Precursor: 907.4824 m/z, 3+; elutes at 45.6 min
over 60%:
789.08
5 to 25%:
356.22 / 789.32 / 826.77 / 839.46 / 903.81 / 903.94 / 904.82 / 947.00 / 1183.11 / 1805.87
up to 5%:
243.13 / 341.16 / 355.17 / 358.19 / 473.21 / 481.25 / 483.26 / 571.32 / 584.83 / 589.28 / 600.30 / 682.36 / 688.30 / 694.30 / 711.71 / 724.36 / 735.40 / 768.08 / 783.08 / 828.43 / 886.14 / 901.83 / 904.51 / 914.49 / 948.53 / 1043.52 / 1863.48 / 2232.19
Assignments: 483.26 y4 | 584.83 y10^2+ | 839.46 y15^2+ | 947.00 y17^2+ +SQ | 1183.11 y21^2+ | 789.08 y21^3+ | 826.77 y22^3+ +I | 243.13 b2 +IE | 356.22 b3 +I | 600.30 b5 +PM[Oxidation] | 828.43 b7 +DL | 1043.52 b9 +SQ | 473.21 internal-IPM[Oxidation]D | 688.30 internal-PM[Oxidation]DLSQ
Top hit: IEIPM[Oxidation]DLSQPPTITKQSVKDHIVD
Certainty: 90%
Mods: oxidation on M5; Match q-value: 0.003; From protein: Neurofascin (Cadr_000023444, A0A5N4CIX7); Order not fixed by the main ion series: I1-E2, P4-M5, D6-L7, S8-Q9, P10-T14, K15-D20, H21-D24

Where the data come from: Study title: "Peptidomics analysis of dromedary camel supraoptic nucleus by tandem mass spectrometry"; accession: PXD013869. Material from Camelus dromedarius was analysed. Supraoptic nucleus extracted in aqueous 2,5-dihydroxybenzoic acid; extracts pooled by season, fractionated on C18 HPLC (HFBA) every 2 min; selected fractions analysed by nano-LC (PepMap C18, formic acid/acetonitrile) MS/MS on Bruker Impact HD with CaptiveSpray. Sample conditions: run type: fraction series; material: supraoptic nucleus; setting: summer; extract: aqueous 2,5-dihydroxybenzoic acid extract, C18 HPLC fraction. Protease: none. Tandem mass spectra were obtained on impact HD.